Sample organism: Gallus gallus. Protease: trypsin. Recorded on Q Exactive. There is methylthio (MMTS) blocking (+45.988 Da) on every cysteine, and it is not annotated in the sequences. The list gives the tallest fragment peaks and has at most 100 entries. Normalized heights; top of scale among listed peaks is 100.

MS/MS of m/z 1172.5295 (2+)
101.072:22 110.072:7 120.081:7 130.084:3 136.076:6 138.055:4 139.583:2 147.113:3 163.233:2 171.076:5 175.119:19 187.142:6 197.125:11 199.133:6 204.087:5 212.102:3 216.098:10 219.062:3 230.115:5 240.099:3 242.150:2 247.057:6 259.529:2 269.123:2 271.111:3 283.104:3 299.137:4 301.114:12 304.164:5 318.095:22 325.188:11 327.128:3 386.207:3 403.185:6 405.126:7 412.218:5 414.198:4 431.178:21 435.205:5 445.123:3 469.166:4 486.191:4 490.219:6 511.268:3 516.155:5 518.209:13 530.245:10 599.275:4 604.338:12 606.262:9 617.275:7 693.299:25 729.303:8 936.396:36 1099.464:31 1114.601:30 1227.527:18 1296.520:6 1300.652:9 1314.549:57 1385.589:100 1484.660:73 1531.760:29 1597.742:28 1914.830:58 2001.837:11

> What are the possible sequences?
LTQSPCALVASQYGWSGNMER, probability 99%

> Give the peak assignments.
1385.59 = y12, 1484.66 = y13, 1914.83 = y17, 1314.55 = y11, 936.40 = y8, 1099.46 = y9, 1597.74 = y14, 693.30 = y6, 101.07 = Q immonium, 318.10 = int. PCA, 431.18 = int. PCAL, 175.12 = y1, 1227.53 = y10, 2001.84 = y18, 325.19 = b3-H2O, 197.13 = b2-H2O, 216.10 = int. QS, 530.25 = int. PCALV, 606.26 = y5, 729.30 = b7-H2O, 405.13 = int. SPCA, 247.06 = int. PC, 187.14 = a2, 136.08 = Y immonium, 230.12 = int. TQ, 304.16 = y2, 412.22 = b4-H2O, 435.21 = y3, 414.20 = int. TQSP, 219.06 = int. PC-CO, 212.10 = int. TQ-H2O, 386.21 = int. VASQ

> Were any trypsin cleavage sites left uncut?
The peptide contains none.

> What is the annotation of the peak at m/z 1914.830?
m/z 1914.830 is identified as y17, representing the last 17 residues (PCALVASQYGWSGNMER), charge 1+.

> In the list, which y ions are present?
y1, y2, y3, y5, y6, y8, y9, y10, y11, y12, y13, y14, y17 and y18.